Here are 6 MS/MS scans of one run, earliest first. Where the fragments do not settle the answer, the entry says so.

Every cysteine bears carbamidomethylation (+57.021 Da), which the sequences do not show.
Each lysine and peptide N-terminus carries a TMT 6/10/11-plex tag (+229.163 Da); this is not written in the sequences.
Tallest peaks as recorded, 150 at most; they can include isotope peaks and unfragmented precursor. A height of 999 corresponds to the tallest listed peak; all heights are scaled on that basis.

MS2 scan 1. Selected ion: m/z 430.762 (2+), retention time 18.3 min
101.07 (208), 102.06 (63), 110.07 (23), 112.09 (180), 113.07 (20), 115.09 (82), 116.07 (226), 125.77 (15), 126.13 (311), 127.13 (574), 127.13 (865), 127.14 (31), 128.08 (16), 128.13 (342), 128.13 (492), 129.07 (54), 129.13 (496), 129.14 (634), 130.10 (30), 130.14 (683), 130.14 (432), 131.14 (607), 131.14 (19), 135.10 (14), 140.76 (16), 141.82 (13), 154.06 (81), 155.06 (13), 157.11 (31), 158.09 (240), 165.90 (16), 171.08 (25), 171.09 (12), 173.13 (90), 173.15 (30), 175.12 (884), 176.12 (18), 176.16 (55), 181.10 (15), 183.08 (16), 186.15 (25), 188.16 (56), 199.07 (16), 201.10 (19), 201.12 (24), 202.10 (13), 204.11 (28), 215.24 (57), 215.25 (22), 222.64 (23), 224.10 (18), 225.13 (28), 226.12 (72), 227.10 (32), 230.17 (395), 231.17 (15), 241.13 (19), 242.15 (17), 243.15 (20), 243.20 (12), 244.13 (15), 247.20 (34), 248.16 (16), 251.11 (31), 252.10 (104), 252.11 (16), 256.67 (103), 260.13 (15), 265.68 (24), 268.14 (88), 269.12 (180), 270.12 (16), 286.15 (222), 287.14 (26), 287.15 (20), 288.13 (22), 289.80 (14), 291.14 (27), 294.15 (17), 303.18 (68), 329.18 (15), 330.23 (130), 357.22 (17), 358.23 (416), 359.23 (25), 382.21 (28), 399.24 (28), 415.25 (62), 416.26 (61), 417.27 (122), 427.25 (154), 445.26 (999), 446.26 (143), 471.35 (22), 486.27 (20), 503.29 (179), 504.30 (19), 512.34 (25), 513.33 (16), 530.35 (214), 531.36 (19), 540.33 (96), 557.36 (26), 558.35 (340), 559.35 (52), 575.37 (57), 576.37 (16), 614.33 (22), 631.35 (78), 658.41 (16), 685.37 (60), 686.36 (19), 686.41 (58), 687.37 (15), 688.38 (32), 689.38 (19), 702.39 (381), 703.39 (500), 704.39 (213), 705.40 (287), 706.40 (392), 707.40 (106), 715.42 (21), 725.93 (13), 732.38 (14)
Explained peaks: none
Best match: none found

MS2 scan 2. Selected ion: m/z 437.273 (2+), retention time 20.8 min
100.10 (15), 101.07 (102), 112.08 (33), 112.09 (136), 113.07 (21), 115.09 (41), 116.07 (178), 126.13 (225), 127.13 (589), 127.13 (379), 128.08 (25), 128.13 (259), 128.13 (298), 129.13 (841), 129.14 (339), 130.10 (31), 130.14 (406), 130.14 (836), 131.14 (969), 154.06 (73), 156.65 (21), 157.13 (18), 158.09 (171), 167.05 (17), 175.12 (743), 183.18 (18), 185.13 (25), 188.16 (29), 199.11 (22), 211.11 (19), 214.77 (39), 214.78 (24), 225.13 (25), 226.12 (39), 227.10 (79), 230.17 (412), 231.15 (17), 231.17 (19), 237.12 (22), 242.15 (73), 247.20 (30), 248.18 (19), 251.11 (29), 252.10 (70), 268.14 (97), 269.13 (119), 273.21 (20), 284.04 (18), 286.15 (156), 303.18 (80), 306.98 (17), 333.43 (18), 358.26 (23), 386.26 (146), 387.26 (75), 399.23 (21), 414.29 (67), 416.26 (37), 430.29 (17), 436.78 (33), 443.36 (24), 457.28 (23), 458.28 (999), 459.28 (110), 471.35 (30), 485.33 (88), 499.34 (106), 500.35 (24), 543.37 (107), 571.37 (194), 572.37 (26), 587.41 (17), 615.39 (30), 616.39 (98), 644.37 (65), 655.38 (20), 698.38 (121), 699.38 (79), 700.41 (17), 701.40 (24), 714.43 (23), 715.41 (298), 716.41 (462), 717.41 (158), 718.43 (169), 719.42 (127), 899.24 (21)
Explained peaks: none
Best match: no peptide assigned

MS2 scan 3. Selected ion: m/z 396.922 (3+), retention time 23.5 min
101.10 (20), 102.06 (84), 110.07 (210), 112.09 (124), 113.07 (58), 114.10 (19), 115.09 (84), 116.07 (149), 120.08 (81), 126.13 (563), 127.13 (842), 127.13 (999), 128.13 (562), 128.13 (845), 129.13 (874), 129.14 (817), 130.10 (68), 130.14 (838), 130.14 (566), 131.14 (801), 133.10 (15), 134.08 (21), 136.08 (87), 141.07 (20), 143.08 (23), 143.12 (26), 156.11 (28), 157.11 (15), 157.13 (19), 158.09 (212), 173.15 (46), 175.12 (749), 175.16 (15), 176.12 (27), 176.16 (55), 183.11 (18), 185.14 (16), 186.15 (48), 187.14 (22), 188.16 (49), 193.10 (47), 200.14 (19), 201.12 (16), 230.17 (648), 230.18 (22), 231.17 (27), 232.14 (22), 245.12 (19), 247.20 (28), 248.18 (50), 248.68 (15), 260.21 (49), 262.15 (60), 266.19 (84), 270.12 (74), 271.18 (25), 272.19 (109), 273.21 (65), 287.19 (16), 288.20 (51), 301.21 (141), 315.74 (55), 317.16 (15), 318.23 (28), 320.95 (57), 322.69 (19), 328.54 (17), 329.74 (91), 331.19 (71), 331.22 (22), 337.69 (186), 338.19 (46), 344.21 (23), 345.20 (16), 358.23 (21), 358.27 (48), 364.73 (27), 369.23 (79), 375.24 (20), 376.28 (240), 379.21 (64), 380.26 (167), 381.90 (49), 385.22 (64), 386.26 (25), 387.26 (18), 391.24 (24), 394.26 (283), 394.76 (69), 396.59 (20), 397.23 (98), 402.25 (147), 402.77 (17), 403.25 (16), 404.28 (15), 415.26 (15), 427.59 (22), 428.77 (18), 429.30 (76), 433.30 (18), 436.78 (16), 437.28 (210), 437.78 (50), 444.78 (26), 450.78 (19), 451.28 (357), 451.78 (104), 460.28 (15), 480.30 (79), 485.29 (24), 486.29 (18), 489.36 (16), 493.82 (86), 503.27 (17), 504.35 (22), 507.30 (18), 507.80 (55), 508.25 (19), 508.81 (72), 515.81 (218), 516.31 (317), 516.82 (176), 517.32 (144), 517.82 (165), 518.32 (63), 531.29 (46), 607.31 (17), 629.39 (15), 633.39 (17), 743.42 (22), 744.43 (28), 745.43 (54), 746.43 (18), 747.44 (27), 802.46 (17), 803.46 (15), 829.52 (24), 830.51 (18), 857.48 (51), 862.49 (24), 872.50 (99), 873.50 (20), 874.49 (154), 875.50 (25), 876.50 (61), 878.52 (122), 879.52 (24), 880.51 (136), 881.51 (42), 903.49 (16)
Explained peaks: none
Best match: no peptide assigned

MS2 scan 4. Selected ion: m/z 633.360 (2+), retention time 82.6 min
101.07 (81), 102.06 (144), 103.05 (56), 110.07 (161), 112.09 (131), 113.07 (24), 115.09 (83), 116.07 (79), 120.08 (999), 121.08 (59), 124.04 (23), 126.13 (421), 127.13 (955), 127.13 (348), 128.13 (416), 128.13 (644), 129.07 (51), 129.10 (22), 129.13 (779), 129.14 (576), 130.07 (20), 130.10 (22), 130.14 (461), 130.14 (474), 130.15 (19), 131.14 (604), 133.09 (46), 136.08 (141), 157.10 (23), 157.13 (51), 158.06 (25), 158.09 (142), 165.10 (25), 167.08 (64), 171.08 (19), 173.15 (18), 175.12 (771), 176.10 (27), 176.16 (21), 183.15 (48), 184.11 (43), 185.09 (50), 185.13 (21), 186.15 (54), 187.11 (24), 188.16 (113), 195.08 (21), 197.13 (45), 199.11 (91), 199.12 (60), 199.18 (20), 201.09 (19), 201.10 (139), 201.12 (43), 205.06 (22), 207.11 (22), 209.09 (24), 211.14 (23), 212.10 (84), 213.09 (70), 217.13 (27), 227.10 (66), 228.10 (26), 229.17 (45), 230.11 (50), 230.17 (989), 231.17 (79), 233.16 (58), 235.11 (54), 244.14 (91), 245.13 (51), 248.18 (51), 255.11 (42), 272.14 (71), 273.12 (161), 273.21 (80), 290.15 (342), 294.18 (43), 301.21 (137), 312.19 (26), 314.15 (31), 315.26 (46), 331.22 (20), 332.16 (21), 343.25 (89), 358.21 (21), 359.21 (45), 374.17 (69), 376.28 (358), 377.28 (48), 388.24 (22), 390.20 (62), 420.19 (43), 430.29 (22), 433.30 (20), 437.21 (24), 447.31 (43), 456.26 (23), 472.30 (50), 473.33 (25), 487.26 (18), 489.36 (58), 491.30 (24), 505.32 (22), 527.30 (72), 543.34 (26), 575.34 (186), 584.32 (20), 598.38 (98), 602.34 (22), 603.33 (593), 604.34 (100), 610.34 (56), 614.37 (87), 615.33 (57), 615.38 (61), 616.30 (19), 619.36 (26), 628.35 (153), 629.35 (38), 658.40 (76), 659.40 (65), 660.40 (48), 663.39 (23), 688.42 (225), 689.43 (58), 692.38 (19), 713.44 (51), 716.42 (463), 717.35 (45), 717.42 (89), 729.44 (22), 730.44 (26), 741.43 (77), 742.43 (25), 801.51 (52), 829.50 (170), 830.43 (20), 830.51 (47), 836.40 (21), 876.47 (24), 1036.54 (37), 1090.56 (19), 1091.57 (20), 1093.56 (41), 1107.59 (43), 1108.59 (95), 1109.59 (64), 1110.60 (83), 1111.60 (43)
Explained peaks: none
Best match: no confident match

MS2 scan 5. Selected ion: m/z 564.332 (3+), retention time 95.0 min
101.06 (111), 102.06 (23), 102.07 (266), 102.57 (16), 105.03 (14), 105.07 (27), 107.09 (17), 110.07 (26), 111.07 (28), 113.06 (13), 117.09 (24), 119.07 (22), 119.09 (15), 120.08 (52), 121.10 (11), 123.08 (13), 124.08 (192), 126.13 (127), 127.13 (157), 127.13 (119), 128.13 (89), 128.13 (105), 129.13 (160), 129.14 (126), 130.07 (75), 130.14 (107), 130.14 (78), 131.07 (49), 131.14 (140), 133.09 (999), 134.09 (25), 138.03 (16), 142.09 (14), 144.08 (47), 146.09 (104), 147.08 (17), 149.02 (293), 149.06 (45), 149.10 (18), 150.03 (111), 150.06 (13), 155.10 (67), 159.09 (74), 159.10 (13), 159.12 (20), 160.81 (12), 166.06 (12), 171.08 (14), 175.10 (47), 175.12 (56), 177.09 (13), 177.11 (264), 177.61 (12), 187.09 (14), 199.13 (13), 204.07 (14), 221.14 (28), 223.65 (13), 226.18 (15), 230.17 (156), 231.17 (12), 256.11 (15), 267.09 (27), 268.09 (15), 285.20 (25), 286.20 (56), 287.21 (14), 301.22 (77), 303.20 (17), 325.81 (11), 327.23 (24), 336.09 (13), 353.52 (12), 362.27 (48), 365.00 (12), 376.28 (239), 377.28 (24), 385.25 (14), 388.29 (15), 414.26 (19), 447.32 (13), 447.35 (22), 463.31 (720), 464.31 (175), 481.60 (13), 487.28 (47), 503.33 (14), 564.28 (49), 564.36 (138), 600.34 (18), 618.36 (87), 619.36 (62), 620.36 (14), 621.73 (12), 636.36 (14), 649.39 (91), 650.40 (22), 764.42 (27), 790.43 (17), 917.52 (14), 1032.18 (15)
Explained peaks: none
Best match: not identified

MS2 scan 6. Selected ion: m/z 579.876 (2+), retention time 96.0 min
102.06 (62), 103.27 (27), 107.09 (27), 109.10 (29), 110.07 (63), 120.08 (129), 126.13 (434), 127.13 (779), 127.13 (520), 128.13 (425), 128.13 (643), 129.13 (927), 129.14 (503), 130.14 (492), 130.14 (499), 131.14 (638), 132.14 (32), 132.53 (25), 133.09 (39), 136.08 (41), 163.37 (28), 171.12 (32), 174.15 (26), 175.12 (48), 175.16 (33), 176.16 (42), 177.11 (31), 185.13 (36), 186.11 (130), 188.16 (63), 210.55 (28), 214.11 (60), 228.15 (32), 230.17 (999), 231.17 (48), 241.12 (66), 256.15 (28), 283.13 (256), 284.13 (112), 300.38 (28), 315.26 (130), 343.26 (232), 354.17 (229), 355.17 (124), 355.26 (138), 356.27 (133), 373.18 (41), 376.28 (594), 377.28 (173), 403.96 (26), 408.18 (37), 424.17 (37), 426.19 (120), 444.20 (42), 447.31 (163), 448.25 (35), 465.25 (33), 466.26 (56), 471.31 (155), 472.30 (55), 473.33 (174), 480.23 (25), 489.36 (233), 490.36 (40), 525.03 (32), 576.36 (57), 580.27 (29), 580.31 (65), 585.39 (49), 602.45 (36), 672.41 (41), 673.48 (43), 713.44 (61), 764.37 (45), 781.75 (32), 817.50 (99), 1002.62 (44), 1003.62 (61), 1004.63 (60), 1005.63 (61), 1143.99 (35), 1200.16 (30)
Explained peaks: none
Best match: not identified

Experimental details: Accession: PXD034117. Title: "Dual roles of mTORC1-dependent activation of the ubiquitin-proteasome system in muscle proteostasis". Sample organism: Mus musculus. Gastrocnemius or tibialis anterior lysed in SDC, trypsin digested, TMT 10-plex labeled, high-pH fractionated into 12 fractions; nanoLC (EASY-nLC 1000, C18, 90 min gradient) on Q Exactive HF, HCD. Cleavage enzyme: trypsin. Note that the instrument was Q Exactive HF.